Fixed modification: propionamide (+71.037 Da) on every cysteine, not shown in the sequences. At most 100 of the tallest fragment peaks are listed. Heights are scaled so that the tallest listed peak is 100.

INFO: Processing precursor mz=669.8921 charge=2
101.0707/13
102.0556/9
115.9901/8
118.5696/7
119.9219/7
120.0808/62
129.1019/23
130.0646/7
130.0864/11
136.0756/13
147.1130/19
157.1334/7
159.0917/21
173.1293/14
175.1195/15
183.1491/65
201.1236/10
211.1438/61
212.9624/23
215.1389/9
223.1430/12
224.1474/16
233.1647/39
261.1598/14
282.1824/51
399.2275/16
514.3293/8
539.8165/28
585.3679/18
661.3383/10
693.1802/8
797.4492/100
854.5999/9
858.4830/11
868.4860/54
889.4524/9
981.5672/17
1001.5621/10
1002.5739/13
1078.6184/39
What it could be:
* FLPLAPDLLSPR, secure
Modified residues: none | Formula: C64H103N15O16 | Calculated monoisotopic mass: 1337.7707 Da | Explained intensity: 68% | Protein match: Methyltransferase HEMK2 (N6AMT1, A0A3Q1M4E1) | Location: 192-203 | Protein's organism: Bos taurus | Precursor neutral mass: 1337.770 Da | Order not fixed by the main ion series: F1-L2, P6-D7, L8-P11
Fragment ions: 175.12 (y1), 585.37 (y5), 797.45 (y7), 399.23 (y7++), 868.49 (y8), 981.57 (y9), 1078.62 (y10), 539.82 (y10++), 261.16 (b2), 233.16 (a2), 173.13 (int(LS-CO)), 183.15 (int(LP-CO)), 201.12 (int(LS)), 211.14 (int(LP)), 282.18 (int(PLA)), 120.08 (immonium F)

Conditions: The origin of the sample is Bos taurus. Conditions of this sample: strain: German Holstein; material: kidney cortex and medulla; medium: total mixed ration, 15% crude protein. The proteins were cleaved with trypsin. MS instrument: Q Exactive HF.